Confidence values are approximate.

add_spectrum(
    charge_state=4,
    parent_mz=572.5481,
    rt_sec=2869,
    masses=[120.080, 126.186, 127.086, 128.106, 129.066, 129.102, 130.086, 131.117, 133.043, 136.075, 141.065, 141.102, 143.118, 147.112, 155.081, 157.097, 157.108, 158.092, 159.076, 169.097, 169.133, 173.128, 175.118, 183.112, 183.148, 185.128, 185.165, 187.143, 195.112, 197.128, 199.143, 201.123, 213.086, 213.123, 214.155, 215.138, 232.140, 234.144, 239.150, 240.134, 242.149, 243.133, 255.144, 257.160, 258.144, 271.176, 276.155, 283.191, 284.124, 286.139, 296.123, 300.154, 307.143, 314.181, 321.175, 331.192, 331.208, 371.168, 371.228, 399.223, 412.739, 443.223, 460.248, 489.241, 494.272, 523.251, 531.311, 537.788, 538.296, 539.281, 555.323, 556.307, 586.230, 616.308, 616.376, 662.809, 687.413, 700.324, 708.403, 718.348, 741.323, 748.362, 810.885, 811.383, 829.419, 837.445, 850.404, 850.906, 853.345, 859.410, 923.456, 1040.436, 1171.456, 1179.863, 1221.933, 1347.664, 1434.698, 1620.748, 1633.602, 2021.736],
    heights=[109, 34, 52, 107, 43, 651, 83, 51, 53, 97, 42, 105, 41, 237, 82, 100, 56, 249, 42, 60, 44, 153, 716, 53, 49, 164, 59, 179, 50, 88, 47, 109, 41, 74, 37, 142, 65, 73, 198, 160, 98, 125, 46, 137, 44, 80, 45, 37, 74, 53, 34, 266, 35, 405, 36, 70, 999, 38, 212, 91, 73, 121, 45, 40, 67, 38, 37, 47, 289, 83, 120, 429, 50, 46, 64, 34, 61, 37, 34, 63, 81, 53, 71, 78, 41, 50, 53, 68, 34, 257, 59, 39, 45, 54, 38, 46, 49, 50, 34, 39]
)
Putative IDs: {"VTLQKPGESSGEGLRPQMASSK": "90%"}
Chemical formula: C95H163N29O34S; Theoretical neutral mass: 2286.1638 Da; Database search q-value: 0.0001; Species: Homo sapiens; Observed mass: 2286.163 Da
What each peak is: y1-H2O 129.102; y1-NH3 130.086; y1 147.112; a2 173.128; b2-H2O 183.112; b2 201.123; y2 234.144; y3 321.175; y5 523.251; y10++ 537.788; y7 748.362; y16++ 810.885; y16++ 13C 811.383; y17-H2O++ 850.404; y17-H2O++ 13C 850.906; y17++ 859.410; y18++ 923.456; y13 1347.664; y14 1434.698; y16 1620.748

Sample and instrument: The sample was obtained from Homo sapiens. Sample details: strain: OCI-AML5; material: cells. The digestion used trypsin. Acquired on Q Exactive HF with HCD.